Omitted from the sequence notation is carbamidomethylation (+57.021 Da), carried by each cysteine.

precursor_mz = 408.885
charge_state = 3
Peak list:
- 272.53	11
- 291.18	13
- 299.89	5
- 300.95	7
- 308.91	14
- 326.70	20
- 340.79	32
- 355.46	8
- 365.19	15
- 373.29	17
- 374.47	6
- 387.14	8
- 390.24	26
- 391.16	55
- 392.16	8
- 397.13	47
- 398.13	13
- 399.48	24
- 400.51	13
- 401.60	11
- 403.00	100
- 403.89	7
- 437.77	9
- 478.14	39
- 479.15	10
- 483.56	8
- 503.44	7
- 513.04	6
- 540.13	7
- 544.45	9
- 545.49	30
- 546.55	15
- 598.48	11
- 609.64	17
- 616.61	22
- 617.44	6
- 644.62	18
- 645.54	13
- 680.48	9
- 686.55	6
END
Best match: DHPGAMATALLK [very high, 99%]
Chemical formula: C53H89N15O16S; Calculated monoisotopic mass: 1223.6332 Da; Intensity explained: 50%; Bonds covered: 6 of 11
Annotated peaks: y3 (373.29), y5 (545.49), y6 (616.61), y6 2+ (308.91), b7 (680.48), b7 2+ (340.79), b8 2+ (391.16), b10 2+ (483.56), b11 2+ (540.13), y3-H2O (355.46), y6-H2O 2+ (299.89), b5 or y10-H2O 2+ (478.14), p-H2O 3+ (403.00), y6 iso1 (617.44)

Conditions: Origin (species): Selaginella moellendorffii. Sample details: run type: fraction series; material: green tissue; extract: native protein extract, size exclusion chromatography; fraction: SEC fraction 33. For digestion, trypsin was used. Source instrument: Orbitrap Fusion Lumos. Fragment masses are of low resolution, good to about 0.5 m/z.